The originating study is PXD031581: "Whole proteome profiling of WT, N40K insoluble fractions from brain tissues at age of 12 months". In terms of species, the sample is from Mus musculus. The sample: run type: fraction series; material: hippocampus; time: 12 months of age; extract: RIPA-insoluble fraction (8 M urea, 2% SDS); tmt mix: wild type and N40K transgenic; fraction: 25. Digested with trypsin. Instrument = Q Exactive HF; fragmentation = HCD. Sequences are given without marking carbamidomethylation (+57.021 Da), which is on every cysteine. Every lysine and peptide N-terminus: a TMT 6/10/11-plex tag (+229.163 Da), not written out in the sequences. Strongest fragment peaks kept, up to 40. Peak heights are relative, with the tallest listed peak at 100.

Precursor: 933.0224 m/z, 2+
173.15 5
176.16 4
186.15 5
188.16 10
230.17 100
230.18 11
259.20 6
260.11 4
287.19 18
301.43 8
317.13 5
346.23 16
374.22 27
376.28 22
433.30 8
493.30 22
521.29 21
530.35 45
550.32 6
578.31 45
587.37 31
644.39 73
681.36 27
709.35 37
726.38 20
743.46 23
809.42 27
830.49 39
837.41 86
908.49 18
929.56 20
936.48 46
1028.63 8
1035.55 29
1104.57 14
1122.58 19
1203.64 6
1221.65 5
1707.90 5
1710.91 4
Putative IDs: {"GSFGMQVVSVGGPGK": "99%"}
Modifications: only the fixed ones; Elemental formula: C77[13C]8H139N19[15N]2O23S; Monoisotopic mass: 1864.0282 Da; Precursor mass error: +1.1 ppm; Cleavages seen: 14 of 14; Neutral mass: 1864.030 Da; Order taken from the database: none
Assigned peaks:
230.17: whole tag
837.41: b6
644.39: y5
936.48: b7
578.31: b4
530.35: y3
830.49: y7
709.35: b5
587.37: y4
1035.55: b8
374.22: b2
681.36: a5
809.42: a6
743.46: y6
376.28: y1
493.30: a3
521.29: b3
929.56: y8
1122.58: b9
287.19: b1
908.49: a7
346.23: a2
1104.57: b9-H2O
1028.63: y9
433.30: y2
1203.64: b10-H2O
259.20: a1
550.32: a4
317.13: internal-GMQ
1221.65: b10
260.11: internal-MQ